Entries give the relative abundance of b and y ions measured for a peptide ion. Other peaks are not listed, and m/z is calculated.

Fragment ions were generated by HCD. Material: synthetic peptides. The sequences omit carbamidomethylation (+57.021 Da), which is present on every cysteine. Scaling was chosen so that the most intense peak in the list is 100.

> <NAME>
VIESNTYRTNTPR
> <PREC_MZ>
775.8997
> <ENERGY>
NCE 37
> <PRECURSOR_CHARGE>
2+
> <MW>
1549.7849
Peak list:
175.119	41.1 "y1";
213.160	100.0 "b2";
272.172	60.4 "y2";
342.202	20.5 "b3";
373.219	13.1 "y3";
429.234	8.2 "b4";
487.262	15.9 "y4";
588.310	37.6 "y5";
605.302	98.6 "y10++";
669.823	8.8 "y11++";
726.365	13.5 "y12++";
1178.580	19.5 "b10";
1279.628	32.8 "b11"

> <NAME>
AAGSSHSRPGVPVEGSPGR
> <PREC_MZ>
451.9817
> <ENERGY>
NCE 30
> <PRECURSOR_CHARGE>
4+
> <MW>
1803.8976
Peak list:
143.081	9.2 "b2";
165.100	16.6 "y3++";
175.119	14.2 "y1";
232.140	8.4 "y2";
329.193	35.9 "y3";
399.709	3.9 "y8++";
416.225	4.7 "y4";
426.210	4.7 "b9++";
454.720	8.4 "b10++";
473.247	41.1 "y5";
504.254	100.0 "b11++";
552.781	14.2 "b12++";
554.948	9.7 "y17+++";
578.627	4.9 "y18+++";
602.289	48.6 "y6";
666.836	7.3 "b14++";
695.347	7.3 "b15++";
701.358	6.0 "y7";
1007.502	6.5 "b11"

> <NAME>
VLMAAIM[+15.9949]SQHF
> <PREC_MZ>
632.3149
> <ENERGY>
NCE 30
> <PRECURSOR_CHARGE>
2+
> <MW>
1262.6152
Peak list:
166.086	44.1 "y1";
213.160	100.0 "b2";
303.145	44.8 "y2";
344.200	15.0 "b3";
415.237	10.7 "b4";
518.236	26.6 "y4";
526.239	25.6 "y9++";
582.781	5.3 "y10++";
665.271	27.6 "y5";
778.355	34.6 "y6";
849.392	45.4 "y7";
920.429	55.3 "y8";
1051.470	80.5 "y9";
1164.554	5.8 "y10"

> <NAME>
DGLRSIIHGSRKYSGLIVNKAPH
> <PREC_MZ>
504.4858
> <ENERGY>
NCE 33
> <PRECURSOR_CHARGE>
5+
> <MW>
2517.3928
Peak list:
156.077	86.1 "y1";
173.056	1.7 "b2";
226.634	6.3 "y4++";
253.130	100.0 "y2";
265.140	1.0 "b5++";
283.656	14.8 "y5++";
286.140	0.7 "b3";
321.682	2.0 "b6++";
324.167	28.4 "y3";
333.190	12.1 "y6++";
378.224	1.0 "b7++";
389.732	3.3 "y7++";
398.223	0.5 "b11+++";
440.921	0.4 "b12+++";
442.922	0.4 "y12+++";
446.754	10.6 "b8++";
452.262	16.1 "y4";
475.264	4.3 "b9++";
495.276	2.6 "b13+++";
518.301	2.3 "y10++";
523.967	1.5 "y14+++";
529.273	5.7 "b5";
542.974	24.5 "y15+++";
566.305	25.0 "y5";
580.988	75.0 "b16+++";
588.660	15.1 "y16+++";
618.683	28.8 "b17+++";
626.355	1.6 "y17+++";
642.357	18.3 "b6";
651.706	4.1 "b18+++";
665.373	7.6 "y6";
689.720	1.4 "b19+++";
742.410	0.9 "b13++";
755.441	15.4 "b7";
813.957	3.8 "y15++";
814.437	4.6 "b15++";
870.979	17.1 "b16++";
927.521	4.2 "b17++";
977.055	0.9 "b18++"

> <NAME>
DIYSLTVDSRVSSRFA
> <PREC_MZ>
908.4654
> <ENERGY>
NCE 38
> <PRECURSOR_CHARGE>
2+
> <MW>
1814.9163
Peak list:
229.118	34.7 "b2";
237.123	5.1 "y2";
392.182	19.0 "b3";
393.224	1.4 "y3";
455.249	100.0 "y8++";
479.214	12.3 "b4";
480.257	2.0 "y4";
512.762	3.2 "y9++";
562.296	2.5 "y10++";
567.289	8.7 "y5";
592.298	1.0 "b5";
612.820	4.0 "y11++";
666.357	10.4 "y6";
669.362	3.4 "y12++";
693.345	2.1 "b6";
712.878	5.8 "y13++";
790.407	8.6 "b14++";
792.414	1.2 "b7";
794.410	8.0 "y14++";
850.952	30.9 "y15++";
863.942	2.3 "b15++";
909.490	9.5 "y8";
1024.517	1.7 "y9";
1123.585	1.7 "y10";
1150.574	2.5 "b10";
1224.633	1.9 "y11";
1249.642	1.2 "b11";
1336.674	2.7 "b12";
1337.717	1.4 "y12";
1424.749	1.2 "y13"

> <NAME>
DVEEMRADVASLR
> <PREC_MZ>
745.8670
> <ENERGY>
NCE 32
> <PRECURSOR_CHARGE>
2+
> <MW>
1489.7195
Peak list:
175.119	66.8 "y1";
215.103	21.6 "b2";
344.145	7.4 "b3";
375.235	4.7 "y3";
446.272	8.9 "y4";
473.188	4.9 "b4";
509.777	61.7 "y9++";
545.341	70.8 "y5";
574.298	24.1 "y10++";
638.819	6.6 "y11++";
660.367	12.9 "y6";
688.354	100.0 "y12++";
731.405	19.8 "y7";
760.329	6.9 "b6";
831.367	8.3 "b7";
946.393	55.0 "b8";
1116.499	10.5 "b10";
1316.615	10.0 "b12"

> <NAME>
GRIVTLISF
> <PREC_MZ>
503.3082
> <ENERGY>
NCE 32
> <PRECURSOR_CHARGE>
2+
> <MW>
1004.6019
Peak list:
166.086	71.3 "y1";
214.130	1.6 "b2";
253.118	76.2 "y2";
264.169	0.9 "b5++";
320.711	1.3 "b6++";
327.214	0.9 "b3";
366.202	1.0 "y3";
420.769	3.1 "b8++";
426.282	3.9 "b4";
527.330	14.7 "b5";
640.414	100.0 "b6";
753.498	79.5 "b7";
840.530	22.5 "b8"

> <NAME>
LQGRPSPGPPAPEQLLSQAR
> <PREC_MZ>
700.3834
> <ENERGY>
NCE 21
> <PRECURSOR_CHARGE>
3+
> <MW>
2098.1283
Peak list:
242.150	11.2 "b2";
246.156	4.2 "y2";
374.215	4.9 "y3";
397.219	4.3 "b8++";
408.240	2.4 "y7++";
445.746	24.1 "b9++";
455.272	6.7 "b4";
461.247	18.1 "y4";
494.272	15.5 "b10++";
521.288	100.0 "y9++";
529.791	75.5 "b11++";
574.331	16.6 "y5";
578.317	2.8 "b12++";
605.333	3.2 "y11++";
639.357	9.8 "b6";
642.838	10.5 "b13++";
653.859	29.8 "y12++";
682.370	2.9 "y13++";
687.415	10.0 "y6";
706.868	14.1 "b14++";
730.896	17.1 "y14++";
763.410	18.4 "b15++";
793.432	21.5 "b8";
815.473	8.6 "y7";
819.952	9.7 "b16++";
822.939	5.3 "y16++";
863.468	1.8 "b17++";
890.484	1.6 "b9";
927.497	1.8 "b18++";
929.500	19.1 "y18++";
944.516	3.5 "y8";
963.016	1.2 "b19++";
993.529	2.9 "y19++";
1041.569	38.4 "y9";
1058.574	33.1 "b11";
1112.606	3.4 "y10";
1209.659	13.1 "y11";
1284.670	1.1 "b13"

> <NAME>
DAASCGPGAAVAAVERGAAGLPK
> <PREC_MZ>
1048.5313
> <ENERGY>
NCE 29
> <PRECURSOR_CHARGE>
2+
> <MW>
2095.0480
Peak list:
147.113	9.0 "y1";
244.166	100.0 "y2";
258.108	9.5 "b3";
345.140	6.7 "b4";
414.271	12.7 "y4";
485.308	7.9 "y5";
767.939	15.1 "y17++";
787.304	11.0 "b9";
796.449	21.7 "y18++";
870.410	10.2 "b20++";
876.465	16.2 "y19++";
898.510	11.4 "y9";
919.981	25.5 "y20++";
926.952	10.3 "b21++";
955.499	14.0 "y21++";
991.018	36.2 "y22++";
1068.616	13.8 "y11";
1139.653	24.1 "y12";
1238.722	17.9 "y13";
1309.759	32.9 "y14";
1534.870	19.6 "y17";
1591.891	13.1 "y18";
1739.813	6.6 "b20";
1852.897	33.5 "b21"

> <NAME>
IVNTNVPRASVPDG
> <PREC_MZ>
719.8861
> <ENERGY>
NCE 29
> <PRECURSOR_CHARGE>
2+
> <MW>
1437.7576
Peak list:
213.160	20.0 "b2";
288.119	100.0 "y3";
327.203	10.5 "b3";
387.187	2.8 "y4";
428.250	4.9 "b4";
526.796	2.0 "b10++";
542.293	5.5 "b5";
641.362	4.3 "b6";
701.358	3.0 "y7";
798.410	52.3 "y8";
897.479	13.7 "y9";
1011.522	16.0 "y10";
1052.585	6.8 "b10";
1112.569	11.8 "y11";
1151.653	46.7 "b11";
1226.612	31.6 "y12"

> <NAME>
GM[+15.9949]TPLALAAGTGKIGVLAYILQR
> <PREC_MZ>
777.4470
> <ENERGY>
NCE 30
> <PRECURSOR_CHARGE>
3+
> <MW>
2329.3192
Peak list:
175.119	10.7 "y1";
205.064	39.2 "b2";
303.178	5.3 "y2";
306.112	30.3 "b3";
416.262	10.3 "y3";
665.914	8.2 "y12++";
692.409	25.0 "y5";
700.370	6.1 "b7";
744.948	16.7 "y14++";
763.446	25.9 "y6";
780.467	27.7 "y15++";
815.986	42.2 "y16++";
872.528	35.1 "y17++";
876.530	26.4 "y7";
908.046	39.0 "y18++";
964.588	18.0 "y19++";
975.599	7.2 "y8";
1013.115	100.0 "y20++";
1032.620	35.4 "y9";
1063.638	32.1 "y21++";
1145.704	14.0 "y10";
1488.890	6.1 "y14"

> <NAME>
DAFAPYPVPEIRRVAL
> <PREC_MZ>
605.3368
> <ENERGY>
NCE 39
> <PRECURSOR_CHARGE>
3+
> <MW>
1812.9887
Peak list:
132.102	2.3 "y1";
187.071	28.4 "b2";
203.139	1.0 "y2";
307.708	1.4 "y5++";
334.140	40.5 "b3";
364.250	8.0 "y6++";
405.177	3.7 "b4";
458.309	4.3 "y4";
477.298	19.2 "y8++";
526.832	3.5 "y9++";
575.359	100.0 "y10++";
614.410	2.2 "y5";
656.890	26.4 "y11++";
705.417	93.4 "y12++";
727.494	5.5 "y6";
740.935	21.5 "y13++";
814.470	4.3 "y14++";
953.589	15.9 "y8";
1052.657	1.8 "y9";
1149.710	12.8 "y10";
1312.774	1.5 "y11"

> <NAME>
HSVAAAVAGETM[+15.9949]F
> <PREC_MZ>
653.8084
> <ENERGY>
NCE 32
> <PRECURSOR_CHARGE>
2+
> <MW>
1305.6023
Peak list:
166.086	32.3 "y1";
225.098	39.7 "b2";
313.122	86.4 "y2";
318.677	16.2 "b7++";
324.167	14.1 "b3";
354.195	28.0 "b8++";
382.706	20.9 "b9++";
395.204	26.0 "b4";
414.169	54.4 "y3";
447.227	8.3 "b10++";
466.241	48.3 "b5";
497.751	11.3 "b11++";
537.278	87.5 "b6";
636.346	100.0 "b7";
671.271	13.1 "y6";
707.383	66.5 "b8";
764.405	28.2 "b9";
893.448	35.3 "b10";
994.495	14.4 "b11"

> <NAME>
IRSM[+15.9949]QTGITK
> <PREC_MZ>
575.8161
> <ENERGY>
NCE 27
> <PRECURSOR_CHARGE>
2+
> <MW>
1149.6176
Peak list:
147.113	56.6 "y1";
248.160	94.2 "y2";
270.192	11.1 "b2";
502.763	15.1 "b9++";
790.388	36.0 "b7";
881.440	14.4 "y8";
903.472	100.0 "b8";
1004.519	47.8 "b9"